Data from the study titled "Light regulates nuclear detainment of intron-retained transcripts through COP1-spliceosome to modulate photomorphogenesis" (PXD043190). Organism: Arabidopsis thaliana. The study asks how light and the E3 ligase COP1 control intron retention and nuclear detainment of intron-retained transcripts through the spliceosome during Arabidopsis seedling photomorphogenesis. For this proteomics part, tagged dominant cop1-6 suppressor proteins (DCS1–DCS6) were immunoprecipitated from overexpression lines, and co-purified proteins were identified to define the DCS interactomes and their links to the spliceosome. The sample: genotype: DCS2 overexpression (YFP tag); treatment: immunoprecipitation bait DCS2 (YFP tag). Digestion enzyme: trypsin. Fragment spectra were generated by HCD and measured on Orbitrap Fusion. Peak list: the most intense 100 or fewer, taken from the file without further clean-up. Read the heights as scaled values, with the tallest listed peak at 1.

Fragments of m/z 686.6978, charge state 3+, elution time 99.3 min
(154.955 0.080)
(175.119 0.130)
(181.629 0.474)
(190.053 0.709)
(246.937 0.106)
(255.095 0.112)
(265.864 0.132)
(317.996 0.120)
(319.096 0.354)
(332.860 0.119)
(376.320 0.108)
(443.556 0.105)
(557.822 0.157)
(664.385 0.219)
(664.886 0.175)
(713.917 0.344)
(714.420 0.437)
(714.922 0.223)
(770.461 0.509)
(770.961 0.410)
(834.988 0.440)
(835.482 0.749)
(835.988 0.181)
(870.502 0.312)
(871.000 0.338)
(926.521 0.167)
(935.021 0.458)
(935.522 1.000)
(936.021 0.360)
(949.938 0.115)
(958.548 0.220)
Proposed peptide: [+42.0106]-M[+15.9949]EAEIVNVRPQLGFIQR
Match confidence: near certain, 99%
Other possibilities: none
Mods: acetylation on the N-terminus and oxidation on M1 | Theoretical neutral mass: 2057.0728 Da | Mass error: -0.6 ppm | Intensity explained: 83% | Bond coverage: 9 of 16
Interpreted peaks: y16^2+i at 935.522, y14^2+i at 835.482, b1 at 190.053, y13^2 at 770.461, y16^2 at 935.021, y14^2 at 834.988, y12^2+i at 714.420, y13^2+i at 770.961, y16^2+2i at 936.021, b2 at 319.096, y12^2 at 713.917, y15^2+i at 871.000, y15^2 at 870.502, y12^2+2i at 714.922, y8 at 958.548, y11^2 at 664.385, y14^2+2i at 835.988, y11^2+i at 664.886, y9^2 at 557.822, y1 at 175.119